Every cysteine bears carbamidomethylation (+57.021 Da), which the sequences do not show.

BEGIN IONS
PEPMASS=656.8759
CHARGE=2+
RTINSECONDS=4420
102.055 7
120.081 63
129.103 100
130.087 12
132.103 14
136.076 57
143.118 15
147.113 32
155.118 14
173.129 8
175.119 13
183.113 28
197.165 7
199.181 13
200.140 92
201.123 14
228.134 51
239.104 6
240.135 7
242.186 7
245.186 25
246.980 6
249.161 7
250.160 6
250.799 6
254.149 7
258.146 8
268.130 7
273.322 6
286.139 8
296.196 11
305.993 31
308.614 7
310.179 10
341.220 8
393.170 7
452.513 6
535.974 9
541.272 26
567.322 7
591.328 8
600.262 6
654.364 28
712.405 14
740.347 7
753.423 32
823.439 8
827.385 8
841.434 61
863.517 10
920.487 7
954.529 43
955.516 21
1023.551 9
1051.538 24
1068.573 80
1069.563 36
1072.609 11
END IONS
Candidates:
1) KILNNEELNLI	secure
Modified residues: none
Molecular formula: C58H101N15O19
Theoretical neutral mass: 1311.7398 Da
Error: -2.0 ppm
Share of listed intensity explained: 25%
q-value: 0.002
From protein: Phosphomethylpyrimidine synthase (thiC, Q186R0)
Protein positions: 423-433
Residues whose order the peaks leave open: K1-I2, L3-E6
Peak annotations: 1068.573: b9 | 841.434: b7 | 954.529: b8 | 245.186: y2 | 1051.538: b9-NH3 | 712.405: b6 | 132.103: y1 | 591.328: b10²⁺ | 823.439: b7-H2O | 341.220: y3-H2O | 102.055: immonium E | 242.186: b2

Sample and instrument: The biological material was derived from Clostridioides difficile 630. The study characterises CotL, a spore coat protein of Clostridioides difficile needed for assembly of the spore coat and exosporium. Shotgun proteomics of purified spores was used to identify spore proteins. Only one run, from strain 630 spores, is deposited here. The sample: strain: 630; material: spores; extract: total spore proteins, urea 8 M. enzyme=trypsin. Setup: Q Exactive HF, HCD.